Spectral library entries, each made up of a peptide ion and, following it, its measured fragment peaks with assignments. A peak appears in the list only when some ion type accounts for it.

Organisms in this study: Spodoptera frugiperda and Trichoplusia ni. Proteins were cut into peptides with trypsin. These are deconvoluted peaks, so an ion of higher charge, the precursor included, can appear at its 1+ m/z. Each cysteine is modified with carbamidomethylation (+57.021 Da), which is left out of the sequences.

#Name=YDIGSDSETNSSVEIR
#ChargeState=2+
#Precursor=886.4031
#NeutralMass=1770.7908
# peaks
136.08;64 Imm-Y,158.09;5 y1-NH3,171.11;12 internal IG,
175.12;44 y1,201.12;18 internal DI-CO,203.07;5 internal SD,
229.12;13 internal DI,251.10;33 a2,258.14;6 internal IGS,
279.10;91 b2,286.14;10 internal DIG,288.20;53 y2,
347.12;6 internal GSDS,373.17;14 internal DIGS,417.25;25 y3,
516.32;9 y4,603.35;22 y5,690.38;28 y6,
804.42;35 y7,905.47;69 y8,1034.51;33 y9,
1104.52;6 y10-NH3,1121.54;70 y10,1218.56;6 y11-H2O,
1236.57;43 y11,1323.60;40 y12,1362.61;16 y13-H2O,
1380.62;100 y13,1493.70;10 y14
END
Probability correct: 99%

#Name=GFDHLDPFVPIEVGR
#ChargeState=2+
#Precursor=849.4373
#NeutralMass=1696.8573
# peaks
110.07;33 Imm-H,120.08;5 Imm-F,175.12;7 y1,
177.10;3 a2,183.15;3 internal PI-CO,211.14;2 internal PI,
223.16;6 internal HL-CO,225.10;9 internal DH-CO,232.14;4 y2,
251.15;8 internal HL,253.09;12 internal DH,331.21;11 y3,
340.19;6 internal PIE,366.18;12 internal DHL,429.19;24 a4,
439.25;4 internal VPIE,457.18;23 b4,460.25;2 y4,
481.20;7 internal DHLD,542.27;16 a5,570.27;14 b5,
653.36;4 y6-NH3,667.28;3 b6-H2O,670.39;25 y6,
685.29;22 b6,769.46;4 y7,916.52;5 y8,
1013.58;100 y9,1028.48;4 b9,1110.59;3 y10-H2O,
1128.60;19 y10,1241.69;8 y11,1697.86;4 p
END
Probability correct: 99%

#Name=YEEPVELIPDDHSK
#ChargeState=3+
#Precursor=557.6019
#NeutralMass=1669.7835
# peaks
110.07;32 Imm-H,129.10;10 y1-H2O,136.08;44 Imm-Y,
147.11;10 y1,169.13;20 internal PV-CO,197.13;18 internal PV,
211.14;10 internal IP,225.10;14 internal HS,253.09;26 internal DH,
265.12;21 a2,293.11;18 b2,326.17;39 internal EPV,
371.20;18 y3,422.16;9 b3,439.25;20 internal PVEL,
465.17;14 internal PDDH,486.23;15 y4,552.21;14 internal PDDHS,
601.26;11 y5,680.30;22 y6-H2O,698.31;100 y6,
747.32;15 b6
END
Probability correct: 99%